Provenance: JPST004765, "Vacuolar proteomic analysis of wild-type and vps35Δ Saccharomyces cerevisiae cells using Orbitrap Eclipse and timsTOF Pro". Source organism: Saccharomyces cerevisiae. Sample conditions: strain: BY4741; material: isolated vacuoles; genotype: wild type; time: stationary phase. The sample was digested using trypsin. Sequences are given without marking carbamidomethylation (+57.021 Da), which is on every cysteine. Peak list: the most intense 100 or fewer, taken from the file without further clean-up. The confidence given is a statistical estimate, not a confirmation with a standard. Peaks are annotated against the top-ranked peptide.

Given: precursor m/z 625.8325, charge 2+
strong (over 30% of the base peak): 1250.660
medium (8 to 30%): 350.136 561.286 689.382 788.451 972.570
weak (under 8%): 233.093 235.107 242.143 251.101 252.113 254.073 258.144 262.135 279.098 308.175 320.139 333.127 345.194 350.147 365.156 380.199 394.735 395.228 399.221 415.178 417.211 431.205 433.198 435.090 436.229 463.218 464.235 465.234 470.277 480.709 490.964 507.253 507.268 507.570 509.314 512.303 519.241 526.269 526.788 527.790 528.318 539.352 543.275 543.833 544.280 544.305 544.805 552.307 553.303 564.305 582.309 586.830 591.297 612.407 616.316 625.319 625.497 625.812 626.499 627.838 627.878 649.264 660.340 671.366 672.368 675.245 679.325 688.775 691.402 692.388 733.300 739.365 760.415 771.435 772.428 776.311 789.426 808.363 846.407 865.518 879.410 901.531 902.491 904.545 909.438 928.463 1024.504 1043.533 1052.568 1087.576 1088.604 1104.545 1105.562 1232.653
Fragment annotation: 251.101: a2, 262.135: y2, 279.098: b2, 345.194: y6++, 350.136: b3, 394.735: y7++, 399.221: internal DAIV, 436.229: b8-NH3++, 463.218: b4, 464.235: y4, 543.275: y5-H2O, 544.280: y5-H2O M+1, 544.305: y10++, 544.805: y10++ M+1, 561.286: y5, 671.366: y6-H2O, 672.368: y6-H2O M+1, 689.382: y6, 771.435: y7-NH3, 788.451: y7, 901.531: y8, 972.570: y9, 1104.545: b10, 1250.660: p
Call: YDAIVKPTTDK (99%)
Precursor error: -4.0 ppm
Share of listed intensity explained: 74%
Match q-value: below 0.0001
Measured neutral mass: 1249.650 Da
Order taken from the database: none
Looks chimeric with: AQHAVILDQEK, charge 2, m/z 626.34; its peaks: 507.268: b5, 519.241: y4, 1052.568: y9, 1105.562: b10